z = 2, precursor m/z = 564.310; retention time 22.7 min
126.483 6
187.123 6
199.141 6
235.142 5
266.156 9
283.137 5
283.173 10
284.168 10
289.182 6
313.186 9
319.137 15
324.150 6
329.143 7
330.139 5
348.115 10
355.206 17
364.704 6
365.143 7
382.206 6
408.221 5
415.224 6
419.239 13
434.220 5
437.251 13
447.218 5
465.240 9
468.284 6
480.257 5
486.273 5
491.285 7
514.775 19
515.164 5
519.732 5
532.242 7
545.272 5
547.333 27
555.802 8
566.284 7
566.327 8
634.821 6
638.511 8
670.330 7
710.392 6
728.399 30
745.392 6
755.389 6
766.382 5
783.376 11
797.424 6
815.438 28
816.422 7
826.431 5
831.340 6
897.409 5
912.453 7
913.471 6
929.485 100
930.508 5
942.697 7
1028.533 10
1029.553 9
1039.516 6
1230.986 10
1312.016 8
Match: VVNSYPLAHK
Certainty: 0.99
Other contenders: none
Molecular formula: C52H82N14O14; Share of listed intensity explained: 53%; Bond coverage: 8 of 9; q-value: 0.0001; Organism: Homo sapiens; Order not shown by the fragments: H9-K10
Fragment annotation: b2 = 199.141, y2-H2O = 266.156, y5++ = 283.173, y2 = 284.168, b3 = 313.186, y3 = 355.206, y6++ = 364.704, int. NSY = 365.143, b4-H2O = 382.206, y7++ = 408.221, int. PLAH = 419.239, y8++ = 465.240, y4 = 468.284, y9++ = 514.775, b5-H2O = 545.272, parent-NH3++ = 555.802, y6 = 728.399, b7-H2O = 755.389, y7-H2O = 797.424, y7 = 815.438, b8-H2O = 826.431, y8-NH3 = 912.453, y8 = 929.485, y9 = 1028.533

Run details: The analysed material came from Homo sapiens. Experimental condition: strain: FreeStyle 293-F; material: cells; treatment: vehicle (DMSO); time: 10 min. The proteins underwent trypsin digestion.